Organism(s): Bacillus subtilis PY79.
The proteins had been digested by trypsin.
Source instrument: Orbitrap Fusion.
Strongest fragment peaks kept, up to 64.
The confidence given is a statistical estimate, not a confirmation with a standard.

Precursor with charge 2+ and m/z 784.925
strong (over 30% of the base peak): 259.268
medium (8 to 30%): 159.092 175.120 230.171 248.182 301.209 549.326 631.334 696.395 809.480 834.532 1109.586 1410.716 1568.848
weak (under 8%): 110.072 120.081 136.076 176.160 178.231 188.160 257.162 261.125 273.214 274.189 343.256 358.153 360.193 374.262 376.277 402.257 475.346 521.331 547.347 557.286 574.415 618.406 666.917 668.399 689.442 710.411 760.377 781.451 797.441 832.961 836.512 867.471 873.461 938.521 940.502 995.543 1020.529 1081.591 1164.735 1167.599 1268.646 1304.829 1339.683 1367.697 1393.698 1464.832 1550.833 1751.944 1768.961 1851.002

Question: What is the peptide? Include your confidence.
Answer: {"[TMT6plex]-ATFFLEGNWVR": "99%"}

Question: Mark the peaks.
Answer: 120.081: immonium F | 159.092: immonium W | 175.120: y1 | 230.171: intact tag | 257.162: y2-NH3 | 273.214: a1 | 274.189: y2 | 301.209: b1 | 358.153: internal-GNW | 374.262: a2 | 402.257: b2 | 521.331: a3 | 549.326: b3 | 557.286: y4-NH3 | 631.334: y5 | 668.399: a4 | 696.395: b4 | 760.377: y6 | 809.480: b5 | 873.461: y7 | 938.521: b6 | 995.543: b7 | 1020.529: y8 | 1081.591: a8 | 1109.586: b8 | 1167.599: y9 | 1268.646: y10 | 1568.848: prec

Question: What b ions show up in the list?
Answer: b1, b2, b3, b4, b5, b6, b7 and b8.

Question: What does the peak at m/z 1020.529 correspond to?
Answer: The peak at m/z 1020.529 is assigned to y8, which represents the last 8 residues (FLEGNWVR), charge 1+.

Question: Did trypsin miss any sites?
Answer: Missed cleavages: none.